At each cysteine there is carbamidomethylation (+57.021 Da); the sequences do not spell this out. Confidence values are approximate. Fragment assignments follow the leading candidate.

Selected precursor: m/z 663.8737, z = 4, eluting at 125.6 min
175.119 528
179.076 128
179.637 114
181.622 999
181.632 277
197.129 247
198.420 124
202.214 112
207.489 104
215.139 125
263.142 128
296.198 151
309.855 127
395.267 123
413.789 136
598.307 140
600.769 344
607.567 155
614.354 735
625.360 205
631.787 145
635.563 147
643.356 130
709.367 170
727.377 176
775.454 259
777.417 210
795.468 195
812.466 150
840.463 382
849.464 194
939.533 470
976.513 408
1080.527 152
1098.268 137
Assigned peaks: 614.354 [y5]; 939.533 [b10]; 976.513 [y9]; 840.463 [b9]; 777.417 [y6]; 625.360 [PVVVET internal]; 727.377 [b8]; 709.367 [b8-18]; 296.198 [VPV internal]; 812.466 [a9]; 395.267 [VPVV internal]
Putative peptide: APPGFLGSLVPVVVETLGAAYPELQK (confidence 60%) / other (confidence 40%)

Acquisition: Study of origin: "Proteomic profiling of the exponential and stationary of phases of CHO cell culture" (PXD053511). The biological source of the sample is Cricetulus griseus. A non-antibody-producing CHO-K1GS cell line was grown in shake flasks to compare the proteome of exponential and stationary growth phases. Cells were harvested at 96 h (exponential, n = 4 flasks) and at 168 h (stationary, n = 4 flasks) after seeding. Sample conditions: strain: CHO-K1GS (non-antibody producing); material: cell pellet; medium: CD FortiCHO with 4 mM L-glutamine; treatment: cycloheximide before harvest; dose: 100 µg/ml for 5 min; time: 96 h (exponential phase). Digestion protease: trypsin. Spectra were acquired by HCD fragmentation; the instrument was Orbitrap Eclipse.